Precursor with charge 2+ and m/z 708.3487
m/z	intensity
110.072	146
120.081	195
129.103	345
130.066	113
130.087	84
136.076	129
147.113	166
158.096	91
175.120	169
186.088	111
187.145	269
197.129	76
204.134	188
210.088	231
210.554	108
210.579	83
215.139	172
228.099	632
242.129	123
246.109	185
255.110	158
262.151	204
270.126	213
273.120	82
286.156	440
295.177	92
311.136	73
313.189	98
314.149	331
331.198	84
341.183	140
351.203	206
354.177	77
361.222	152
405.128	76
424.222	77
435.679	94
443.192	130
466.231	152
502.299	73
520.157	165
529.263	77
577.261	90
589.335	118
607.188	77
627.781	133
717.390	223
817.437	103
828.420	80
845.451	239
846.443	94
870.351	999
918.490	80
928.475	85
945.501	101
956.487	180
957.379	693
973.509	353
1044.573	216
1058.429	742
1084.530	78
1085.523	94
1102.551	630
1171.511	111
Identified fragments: 175.120 = y1, 262.151 = y2, 361.222 = y3, 589.335 = y5, 717.390 = y6, 845.451 = y7, 973.509 = y8, 1102.551 = y9, 314.149 = b2, 443.192 = b3, 828.420 = y7-NH3, 956.487 = y8-NH3, 1084.530 = y9-H2O, 1085.523 = y9-NH3, 286.156 = a2
Peptide call: [+26.0157]-TWEQQQEVVSR
Certainty: uncertain, 45%
Could also be: something unlisted, uncertain, 55%
Precursor neutral mass: 1414.683 Da

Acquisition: The sample was taken from Homo sapiens. The digest was prepared with trypsin. Fragmentation by HCD; spectra measured on Orbitrap Fusion Lumos.